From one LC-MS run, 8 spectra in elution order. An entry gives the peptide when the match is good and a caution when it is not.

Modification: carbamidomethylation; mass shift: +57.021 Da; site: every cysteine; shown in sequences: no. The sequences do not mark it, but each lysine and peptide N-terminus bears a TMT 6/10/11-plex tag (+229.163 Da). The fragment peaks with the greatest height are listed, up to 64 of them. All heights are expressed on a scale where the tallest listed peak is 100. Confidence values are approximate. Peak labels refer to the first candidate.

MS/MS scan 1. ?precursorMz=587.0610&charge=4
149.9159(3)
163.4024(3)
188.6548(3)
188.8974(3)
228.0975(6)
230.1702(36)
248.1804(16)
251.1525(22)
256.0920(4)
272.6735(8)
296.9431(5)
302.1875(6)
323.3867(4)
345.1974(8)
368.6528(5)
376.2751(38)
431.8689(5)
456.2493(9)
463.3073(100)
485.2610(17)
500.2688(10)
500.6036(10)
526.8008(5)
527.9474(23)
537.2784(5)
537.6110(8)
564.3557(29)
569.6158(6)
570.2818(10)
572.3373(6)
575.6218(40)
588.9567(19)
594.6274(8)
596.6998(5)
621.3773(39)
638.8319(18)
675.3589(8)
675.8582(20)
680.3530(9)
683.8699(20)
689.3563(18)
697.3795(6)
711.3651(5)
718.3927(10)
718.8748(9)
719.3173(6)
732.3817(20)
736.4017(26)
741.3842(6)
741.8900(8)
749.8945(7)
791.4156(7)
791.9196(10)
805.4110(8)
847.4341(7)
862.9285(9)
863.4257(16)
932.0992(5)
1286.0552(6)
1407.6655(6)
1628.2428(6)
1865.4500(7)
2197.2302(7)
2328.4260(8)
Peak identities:
230.1702 intact tag
251.1525 b2 2+
302.1875 y4-H2O 2+
345.1974 b1
376.2751 y1
463.3073 y2
537.2784 b14 3+
537.6110 b14 3+ M+1
564.3557 y3
572.3373 b3
575.6218 b15 3+
594.6274 b16 3+
621.3773 y4
638.8319 b11-NH3 2+
689.3563 b12-NH3 2+
718.3927 y5-H2O
732.3817 b13-H2O 2+
736.4017 y5
741.3842 b13 2+
741.8900 b13 2+ M+1
805.4110 b14 2+
847.4341 y6-NH3
862.9285 b15 2+
863.4257 b15 2+ M+1
Assignment: DRAPPERGGAGTSQDGTSK (confident, 98%)
Monoisotopic mass: 2344.2137 Da | Mass error: +0.5 ppm | Explained intensity: 59% | Source protein: Nuclear RNA export factor 1 (NXF1, Q9UBU9) | Residues whose order the peaks leave open: P4-S13

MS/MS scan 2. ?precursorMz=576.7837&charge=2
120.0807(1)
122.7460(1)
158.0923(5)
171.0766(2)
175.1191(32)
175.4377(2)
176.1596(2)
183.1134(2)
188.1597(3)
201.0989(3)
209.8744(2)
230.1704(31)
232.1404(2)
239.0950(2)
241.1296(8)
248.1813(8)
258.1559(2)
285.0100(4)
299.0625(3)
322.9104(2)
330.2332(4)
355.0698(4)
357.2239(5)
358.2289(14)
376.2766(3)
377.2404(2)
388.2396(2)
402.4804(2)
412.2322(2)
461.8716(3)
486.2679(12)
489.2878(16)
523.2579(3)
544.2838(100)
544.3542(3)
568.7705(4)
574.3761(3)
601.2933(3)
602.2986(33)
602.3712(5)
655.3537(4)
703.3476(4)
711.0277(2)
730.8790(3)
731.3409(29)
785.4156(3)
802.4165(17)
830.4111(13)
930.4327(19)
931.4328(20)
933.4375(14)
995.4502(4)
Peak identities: no assignments
Assignment: no peptide assigned

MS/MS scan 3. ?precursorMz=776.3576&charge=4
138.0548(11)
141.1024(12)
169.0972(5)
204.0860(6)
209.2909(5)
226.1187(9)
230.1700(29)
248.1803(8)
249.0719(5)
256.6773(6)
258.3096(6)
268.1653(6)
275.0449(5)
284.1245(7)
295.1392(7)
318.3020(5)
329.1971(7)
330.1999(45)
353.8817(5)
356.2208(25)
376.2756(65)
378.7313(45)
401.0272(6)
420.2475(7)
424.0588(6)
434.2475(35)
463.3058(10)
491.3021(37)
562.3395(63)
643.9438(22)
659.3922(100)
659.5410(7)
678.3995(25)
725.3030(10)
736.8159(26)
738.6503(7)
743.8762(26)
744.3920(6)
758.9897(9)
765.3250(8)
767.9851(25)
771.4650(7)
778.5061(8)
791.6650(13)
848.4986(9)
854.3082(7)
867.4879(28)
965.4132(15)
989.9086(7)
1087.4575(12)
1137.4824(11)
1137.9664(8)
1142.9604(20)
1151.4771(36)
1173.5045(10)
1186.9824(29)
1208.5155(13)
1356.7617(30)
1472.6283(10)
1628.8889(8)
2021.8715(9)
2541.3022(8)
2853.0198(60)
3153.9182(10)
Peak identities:
141.1024 internal-AP-CO
169.0972 internal-AP
230.1700 intact tag
284.1245 internal-PAD
330.1999 y4 2+
376.2756 y1
491.3021 y2
562.3395 y3
643.9438 b13 3+
659.3922 y4
736.8159 b9 2+
765.3250 b10 2+
767.9851 b17 3+
791.6650 b18 3+
965.4132 b13 2+
1142.9604 b17-NH3 2+
1151.4771 b17 2+
1472.6283 b9
Assignment: RLQSCYCCDGREDGGEEAAPADK (probable, 90%)
Monoisotopic mass: 3101.4007 Da | Mass error: +0.2 ppm | Explained intensity: 48% | Source protein: Retinoic acid-induced protein 1 (RAI1, Q7Z5J4) | Residues whose order the peaks leave open: R1-D9, R11-D13, G14-E17

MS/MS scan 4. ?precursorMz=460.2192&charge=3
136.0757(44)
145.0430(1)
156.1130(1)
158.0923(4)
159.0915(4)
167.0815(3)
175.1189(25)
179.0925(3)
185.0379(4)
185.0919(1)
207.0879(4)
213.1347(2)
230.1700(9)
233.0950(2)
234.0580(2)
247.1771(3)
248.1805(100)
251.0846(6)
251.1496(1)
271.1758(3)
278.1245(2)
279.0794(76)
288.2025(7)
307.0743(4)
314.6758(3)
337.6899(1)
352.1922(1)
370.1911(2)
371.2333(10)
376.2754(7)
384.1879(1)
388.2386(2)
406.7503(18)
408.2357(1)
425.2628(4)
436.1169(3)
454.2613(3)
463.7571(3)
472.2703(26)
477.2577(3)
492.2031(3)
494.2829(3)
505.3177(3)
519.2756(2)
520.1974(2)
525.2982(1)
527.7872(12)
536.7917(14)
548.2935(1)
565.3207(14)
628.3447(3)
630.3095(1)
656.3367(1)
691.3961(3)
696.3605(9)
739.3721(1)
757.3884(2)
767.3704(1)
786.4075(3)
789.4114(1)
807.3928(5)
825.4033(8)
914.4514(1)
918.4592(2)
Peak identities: no assignments
Assignment: not identified

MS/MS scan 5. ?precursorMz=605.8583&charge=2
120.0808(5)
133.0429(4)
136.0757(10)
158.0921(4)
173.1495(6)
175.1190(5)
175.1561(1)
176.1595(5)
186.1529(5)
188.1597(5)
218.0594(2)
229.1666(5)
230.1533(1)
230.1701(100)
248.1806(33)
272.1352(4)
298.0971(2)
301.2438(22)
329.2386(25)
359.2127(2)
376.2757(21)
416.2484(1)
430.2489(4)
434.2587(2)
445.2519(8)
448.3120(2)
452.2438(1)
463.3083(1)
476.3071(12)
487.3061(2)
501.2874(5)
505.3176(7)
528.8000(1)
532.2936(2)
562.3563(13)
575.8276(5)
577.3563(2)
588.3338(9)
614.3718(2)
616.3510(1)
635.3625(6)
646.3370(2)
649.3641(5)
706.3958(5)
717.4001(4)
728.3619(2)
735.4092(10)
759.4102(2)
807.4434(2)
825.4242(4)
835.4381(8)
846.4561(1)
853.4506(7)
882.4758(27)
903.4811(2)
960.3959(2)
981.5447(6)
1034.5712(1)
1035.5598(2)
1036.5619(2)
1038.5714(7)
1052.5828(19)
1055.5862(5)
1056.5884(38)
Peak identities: no assignments
Assignment: unidentified

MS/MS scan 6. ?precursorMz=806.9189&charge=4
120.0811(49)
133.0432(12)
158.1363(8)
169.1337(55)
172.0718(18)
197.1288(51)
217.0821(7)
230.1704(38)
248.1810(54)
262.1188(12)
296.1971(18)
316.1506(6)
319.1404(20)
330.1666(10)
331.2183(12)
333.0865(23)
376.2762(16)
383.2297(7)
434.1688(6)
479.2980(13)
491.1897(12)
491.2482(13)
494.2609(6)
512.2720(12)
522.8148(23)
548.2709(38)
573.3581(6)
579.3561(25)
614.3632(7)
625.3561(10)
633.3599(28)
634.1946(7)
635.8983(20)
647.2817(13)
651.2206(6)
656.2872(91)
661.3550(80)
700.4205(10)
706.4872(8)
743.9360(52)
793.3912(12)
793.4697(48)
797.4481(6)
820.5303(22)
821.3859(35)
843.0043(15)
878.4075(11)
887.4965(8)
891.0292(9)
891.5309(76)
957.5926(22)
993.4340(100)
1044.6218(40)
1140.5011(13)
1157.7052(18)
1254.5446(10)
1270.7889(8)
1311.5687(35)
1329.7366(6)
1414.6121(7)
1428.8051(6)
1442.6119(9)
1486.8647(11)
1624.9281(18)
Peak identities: no assignments
Assignment: not identified

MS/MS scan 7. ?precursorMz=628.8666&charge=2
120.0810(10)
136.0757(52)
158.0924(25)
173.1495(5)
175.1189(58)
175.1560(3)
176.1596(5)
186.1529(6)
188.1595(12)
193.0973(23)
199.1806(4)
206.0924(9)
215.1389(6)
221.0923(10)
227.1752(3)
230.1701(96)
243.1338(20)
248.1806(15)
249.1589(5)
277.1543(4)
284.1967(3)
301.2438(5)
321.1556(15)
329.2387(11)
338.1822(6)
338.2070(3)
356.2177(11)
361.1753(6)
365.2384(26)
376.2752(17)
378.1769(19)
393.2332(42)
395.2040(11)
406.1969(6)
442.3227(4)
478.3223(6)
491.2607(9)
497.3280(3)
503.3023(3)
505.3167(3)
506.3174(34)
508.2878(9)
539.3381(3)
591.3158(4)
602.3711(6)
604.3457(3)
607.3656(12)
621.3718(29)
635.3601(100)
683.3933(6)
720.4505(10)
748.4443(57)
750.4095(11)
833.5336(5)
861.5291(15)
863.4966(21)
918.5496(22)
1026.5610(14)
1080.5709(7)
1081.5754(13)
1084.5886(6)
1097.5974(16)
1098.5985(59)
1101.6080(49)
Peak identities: no assignments
Assignment: no confident match

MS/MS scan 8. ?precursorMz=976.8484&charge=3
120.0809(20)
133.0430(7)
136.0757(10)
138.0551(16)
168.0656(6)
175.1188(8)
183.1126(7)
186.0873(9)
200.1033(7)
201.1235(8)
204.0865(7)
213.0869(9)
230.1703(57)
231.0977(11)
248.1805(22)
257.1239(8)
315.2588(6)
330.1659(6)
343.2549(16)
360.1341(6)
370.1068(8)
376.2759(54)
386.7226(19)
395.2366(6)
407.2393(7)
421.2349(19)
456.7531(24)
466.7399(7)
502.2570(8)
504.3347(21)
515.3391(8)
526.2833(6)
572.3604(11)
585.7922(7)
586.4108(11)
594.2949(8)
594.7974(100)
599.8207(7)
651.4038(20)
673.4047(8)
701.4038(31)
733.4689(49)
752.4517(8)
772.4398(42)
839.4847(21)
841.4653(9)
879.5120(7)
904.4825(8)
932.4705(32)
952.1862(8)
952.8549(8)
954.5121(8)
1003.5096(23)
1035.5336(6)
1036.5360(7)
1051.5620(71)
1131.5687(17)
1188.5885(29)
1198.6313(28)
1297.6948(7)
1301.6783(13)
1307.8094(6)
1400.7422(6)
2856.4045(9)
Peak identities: no assignments
Assignment: unidentified

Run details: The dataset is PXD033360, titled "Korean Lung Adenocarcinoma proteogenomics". The sample comes from Homo sapiens. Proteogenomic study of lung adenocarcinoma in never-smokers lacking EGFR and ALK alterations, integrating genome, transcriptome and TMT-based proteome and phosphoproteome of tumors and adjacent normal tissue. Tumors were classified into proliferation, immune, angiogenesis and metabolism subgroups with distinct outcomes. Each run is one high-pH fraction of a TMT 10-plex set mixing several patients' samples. Sample details: material: lung tissue; clinical group: never-smoker lung adenocarcinoma without EGFR or ALK alteration; extract: tryptic peptides, high-pH reversed-phase fraction, global proteome; fraction: 19. Digestion of the proteins employed trypsin. Mass spectrometer Q Exactive, fragmentation HCD.